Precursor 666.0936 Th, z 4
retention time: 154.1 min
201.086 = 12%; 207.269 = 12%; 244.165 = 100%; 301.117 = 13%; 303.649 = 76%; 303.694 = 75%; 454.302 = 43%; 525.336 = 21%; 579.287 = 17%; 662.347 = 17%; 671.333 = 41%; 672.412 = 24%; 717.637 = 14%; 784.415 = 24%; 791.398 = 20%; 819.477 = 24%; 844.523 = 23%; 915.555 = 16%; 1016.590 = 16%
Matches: {"DKNIAEILNMTVNDAAEFFAPIPK": "fairly confident"}
Modified residues: none
Elemental formula: C120H189N29O37S
Calculated monoisotopic mass: 2660.3520 Da
Error: -2.5 ppm
Intensity explained: 49%
Backbone bonds with an ion: 7 of 23
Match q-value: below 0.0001
Source protein: UvrABC system protein A (uvrA, P72481)
Protein positions: 782-805
Order not shown by the fragments: D1-E6, L8-E17, P21-I22, P23-K24
Ion assignments: 201.086 = internal AE; 244.165 = y2; 454.302 = y4; 525.336 = y5; 671.333 = b6; 672.412 = y6; 784.415 = b7; 819.477 = y7

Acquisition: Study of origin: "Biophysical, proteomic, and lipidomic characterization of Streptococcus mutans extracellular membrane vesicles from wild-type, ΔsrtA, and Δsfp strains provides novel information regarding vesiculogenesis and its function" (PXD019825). Sample species: Streptococcus mutans serotype C. The sample: material: cytoplasmic membrane; medium: Terleckyj defined medium; genotype: wild type. Digest: trypsin. Spectra were acquired on Q Exactive HF.